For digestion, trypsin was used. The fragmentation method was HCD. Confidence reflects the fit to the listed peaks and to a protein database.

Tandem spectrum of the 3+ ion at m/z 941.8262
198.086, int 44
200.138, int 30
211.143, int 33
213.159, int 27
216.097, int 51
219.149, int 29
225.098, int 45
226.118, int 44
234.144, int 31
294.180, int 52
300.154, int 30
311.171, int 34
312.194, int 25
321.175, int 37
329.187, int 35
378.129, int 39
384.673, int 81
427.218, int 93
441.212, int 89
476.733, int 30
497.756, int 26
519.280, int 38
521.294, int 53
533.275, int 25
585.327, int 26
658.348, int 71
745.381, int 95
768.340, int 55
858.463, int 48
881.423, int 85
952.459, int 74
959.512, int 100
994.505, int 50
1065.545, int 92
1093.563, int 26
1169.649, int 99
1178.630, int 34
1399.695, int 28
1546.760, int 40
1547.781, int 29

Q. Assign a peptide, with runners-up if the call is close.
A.
1. LAPQSHFGNIIVFDDPITLSHSLSSK, 0.99

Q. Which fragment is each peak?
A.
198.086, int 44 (internal QS-H2O)
200.138, int 30 (?)
211.143, int 33 (internal PI)
213.159, int 27 (internal IV)
216.097, int 51 (internal QS)
219.149, int 29 (?)
225.098, int 45 (internal SH)
226.118, int 44 (internal PQ)
234.144, int 31 (y2)
294.180, int 52 (?)
300.154, int 30 (?)
311.171, int 34 (?)
312.194, int 25 (?)
321.175, int 37 (y3)
329.187, int 35 (?)
378.129, int 39 (internal FDD)
384.673, int 81 (?)
427.218, int 93 (internal DPIT)
441.212, int 89 (?)
476.733, int 30 (b9^2)
497.756, int 26 (?)
519.280, int 38 (?)
521.294, int 53 (y5)
533.275, int 25 (b10^2)
585.327, int 26 (y11^2)
658.348, int 71 (y6)
745.381, int 95 (y7)
768.340, int 55 (?)
858.463, int 48 (y8)
881.423, int 85 (?)
952.459, int 74 (b9)
959.512, int 100 (y9)
994.505, int 50 (?)
1065.545, int 92 (b10)
1093.563, int 26 (?)
1169.649, int 99 (y11)
1178.630, int 34 (b11)
1399.695, int 28 (y13)
1546.760, int 40 (y14)
1547.781, int 29 (?)

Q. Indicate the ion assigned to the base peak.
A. m/z 959.512 is y9: the last 9 residues (TLSHSLSSK), charge 1+.